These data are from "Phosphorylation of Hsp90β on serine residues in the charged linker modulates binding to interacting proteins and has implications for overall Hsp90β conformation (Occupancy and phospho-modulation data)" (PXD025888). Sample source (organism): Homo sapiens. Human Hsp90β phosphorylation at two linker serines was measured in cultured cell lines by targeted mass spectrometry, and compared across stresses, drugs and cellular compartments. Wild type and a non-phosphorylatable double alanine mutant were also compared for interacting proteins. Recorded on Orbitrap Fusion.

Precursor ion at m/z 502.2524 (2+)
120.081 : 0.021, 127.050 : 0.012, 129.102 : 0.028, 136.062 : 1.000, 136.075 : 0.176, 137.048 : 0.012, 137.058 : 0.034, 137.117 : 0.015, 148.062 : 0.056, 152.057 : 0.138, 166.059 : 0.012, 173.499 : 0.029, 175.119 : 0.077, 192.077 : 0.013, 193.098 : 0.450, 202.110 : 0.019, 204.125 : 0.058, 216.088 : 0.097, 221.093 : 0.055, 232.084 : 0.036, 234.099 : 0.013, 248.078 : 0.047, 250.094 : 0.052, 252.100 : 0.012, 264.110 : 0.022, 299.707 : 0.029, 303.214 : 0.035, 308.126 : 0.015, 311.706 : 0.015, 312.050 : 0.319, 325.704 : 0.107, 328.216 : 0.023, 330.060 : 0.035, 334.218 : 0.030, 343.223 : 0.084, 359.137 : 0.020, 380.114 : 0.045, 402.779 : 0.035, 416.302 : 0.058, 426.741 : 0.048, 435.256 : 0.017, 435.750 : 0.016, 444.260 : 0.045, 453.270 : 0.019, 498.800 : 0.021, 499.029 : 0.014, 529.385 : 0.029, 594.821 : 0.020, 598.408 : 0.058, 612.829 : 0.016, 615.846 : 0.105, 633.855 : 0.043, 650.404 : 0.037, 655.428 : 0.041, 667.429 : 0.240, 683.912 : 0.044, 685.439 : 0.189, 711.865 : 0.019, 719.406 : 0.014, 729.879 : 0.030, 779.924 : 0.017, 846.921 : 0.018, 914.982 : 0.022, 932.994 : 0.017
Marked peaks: 175.119: y1 +R, 303.214: y2 +K, 416.302: y3 +L, 529.385: y4 +L, 221.093: b2 +GY, 308.126: b3 +S, 598.408: y5-H3PO4, 299.707: y5-H3PO4++, 685.439: y6-H3PO4, 343.223: y6-H3PO4++, 193.098: a2, 453.270: prec-H3PO4++, 136.075: Y immonium
Rank 1: GYSS[Phospho]LLKR - very strong
Modified residues: phosphorylation on S4
Chemical formula: C41H71N12O15P
Theoretical neutral mass: 1002.4899 Da
Bonds covered: 6 of 7
Organism: Homo sapiens
Observed mass: 1002.490 Da